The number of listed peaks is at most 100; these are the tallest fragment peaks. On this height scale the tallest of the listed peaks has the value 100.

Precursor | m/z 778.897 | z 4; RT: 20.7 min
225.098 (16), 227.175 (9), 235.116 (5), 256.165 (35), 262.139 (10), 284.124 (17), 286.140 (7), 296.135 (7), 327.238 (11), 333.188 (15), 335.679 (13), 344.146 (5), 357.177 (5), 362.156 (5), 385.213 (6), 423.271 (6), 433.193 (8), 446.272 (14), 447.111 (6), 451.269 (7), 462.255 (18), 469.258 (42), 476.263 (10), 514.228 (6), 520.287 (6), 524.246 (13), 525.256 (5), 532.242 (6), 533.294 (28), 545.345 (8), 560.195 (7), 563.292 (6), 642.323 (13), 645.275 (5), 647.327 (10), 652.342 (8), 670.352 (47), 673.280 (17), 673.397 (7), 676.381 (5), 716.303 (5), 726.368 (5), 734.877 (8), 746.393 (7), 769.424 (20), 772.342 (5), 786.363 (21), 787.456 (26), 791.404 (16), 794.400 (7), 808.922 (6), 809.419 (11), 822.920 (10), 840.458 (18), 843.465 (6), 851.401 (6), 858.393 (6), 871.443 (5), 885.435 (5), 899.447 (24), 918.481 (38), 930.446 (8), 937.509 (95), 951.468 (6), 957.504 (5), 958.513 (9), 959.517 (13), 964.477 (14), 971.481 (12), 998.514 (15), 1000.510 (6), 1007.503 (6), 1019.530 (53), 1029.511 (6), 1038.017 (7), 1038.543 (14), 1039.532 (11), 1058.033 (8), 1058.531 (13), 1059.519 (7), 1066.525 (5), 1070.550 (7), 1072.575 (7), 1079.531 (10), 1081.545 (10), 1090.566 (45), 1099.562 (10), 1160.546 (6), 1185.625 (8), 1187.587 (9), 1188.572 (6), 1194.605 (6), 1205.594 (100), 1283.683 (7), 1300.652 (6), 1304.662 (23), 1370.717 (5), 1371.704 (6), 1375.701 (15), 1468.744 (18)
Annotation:
mz,ion
262.139,y2
462.255,y4
533.294,y5
670.352,y6
335.679,y6 2+
769.424,y7
385.213,y7 2+
840.458,y8
937.509,y9
469.258,y9 2+
1185.625,y11
1300.652,y12
1468.744,y14
734.877,y14 2+
1007.503,y19 2+
1058.033,y20 2+
227.175,b2
451.269,b4
673.280,b5
786.363,b6
899.447,b7
998.514,b8
1099.562,b9
1283.683,b11
1370.717,b12
822.920,b14 2+
871.443,b15 2+
964.477,b17 2+
1038.017,b18 2+
652.342,y6-H2O
642.323,y12-NH3 2+
726.368,y14-NH3 2+
794.400,y15-H2O 2+
1081.545,b9-H2O
1079.531,b19-H2O 2+
423.271,a4
225.098,internal SH
284.124,internal PAD
296.135,internal ASH
344.146,internal SHH-H2O
362.156,internal SHH
433.193,internal ASHH
447.111,internal SHC[Cysteinyl]
476.263,internal PAVHA
532.242,internal PADFT
560.195,internal LSHC[Cysteinyl]
563.292,internal PAVHAS
1058.531,y20 2+ iso1
Best match: LLSHC[Cysteinyl]LLVTLASHHPADFTPAVHASLDK (0.90)
PTMs: cysteinylation on C5; Molecular formula: C138H218N38O40S2; Monoisotopic mass: 3111.5634 Da; Bonds covered: 21 of 27; Measured neutral mass: 3111.559 Da; Order not shown by the fragments: S3-H4, L10-A11, S25-L26, D27-K28

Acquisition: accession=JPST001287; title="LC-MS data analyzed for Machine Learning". Sample origin: Mus musculus. The enzyme used for digestion was trypsin. Mass spectrometer used: Q Exactive.